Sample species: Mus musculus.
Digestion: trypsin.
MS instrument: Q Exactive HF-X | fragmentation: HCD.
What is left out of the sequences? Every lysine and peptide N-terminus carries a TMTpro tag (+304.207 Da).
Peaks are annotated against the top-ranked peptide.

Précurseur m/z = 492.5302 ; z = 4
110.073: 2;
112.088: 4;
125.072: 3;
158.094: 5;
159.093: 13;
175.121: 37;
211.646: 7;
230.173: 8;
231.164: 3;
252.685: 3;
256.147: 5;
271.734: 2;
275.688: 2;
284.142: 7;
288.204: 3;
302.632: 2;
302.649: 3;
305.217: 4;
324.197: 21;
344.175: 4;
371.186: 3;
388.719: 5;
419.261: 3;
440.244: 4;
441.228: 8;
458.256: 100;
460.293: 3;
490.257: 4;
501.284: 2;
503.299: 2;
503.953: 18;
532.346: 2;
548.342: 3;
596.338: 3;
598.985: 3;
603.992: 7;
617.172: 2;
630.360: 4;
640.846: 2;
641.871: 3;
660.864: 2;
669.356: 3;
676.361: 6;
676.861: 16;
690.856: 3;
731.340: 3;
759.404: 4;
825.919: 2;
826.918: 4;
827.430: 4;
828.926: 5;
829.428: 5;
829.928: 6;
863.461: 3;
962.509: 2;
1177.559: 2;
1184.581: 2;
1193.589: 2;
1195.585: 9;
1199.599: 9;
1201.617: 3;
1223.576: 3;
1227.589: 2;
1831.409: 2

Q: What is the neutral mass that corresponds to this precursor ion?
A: Mass (neutral) 1966.092 Da, computed as (m/z − 1.00728) × 4.

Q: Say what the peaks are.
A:
- y3, 458.256
- y1, 175.121
- b3^2, 324.197
- b7^3, 503.953
- imm. W, 159.093
- y3-NH3, 441.228
- internal PW, 284.142
- internal PW-CO, 256.147
- y1-NH3, 158.094
- b4^2, 388.719
- y2-NH3, 344.175
- whole tag, 305.217
- y3-H2O, 440.244
- b3-NH3, 630.360
- imm. R-NH3, 112.088
- b4-NH3, 759.404
- internal DEWK, 863.461
- internal KD, 548.342
- b1^2, 231.164
- y6^2, 596.338
- y7^2, 660.864
- b5, 962.509
- y5^2, 503.299

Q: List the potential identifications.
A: RADEWKDPWR [very strong]

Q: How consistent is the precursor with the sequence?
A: The expected m/z is 492.5240, making the error +12.5 ppm.

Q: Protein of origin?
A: Zinc finger CCCH domain-containing protein 18 (Zc3h18, Q0P678), residues 507 to 516.

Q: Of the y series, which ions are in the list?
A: y1, y3, y5, y6 and y7.

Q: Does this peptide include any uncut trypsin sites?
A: After R1 and K6; 2 in total.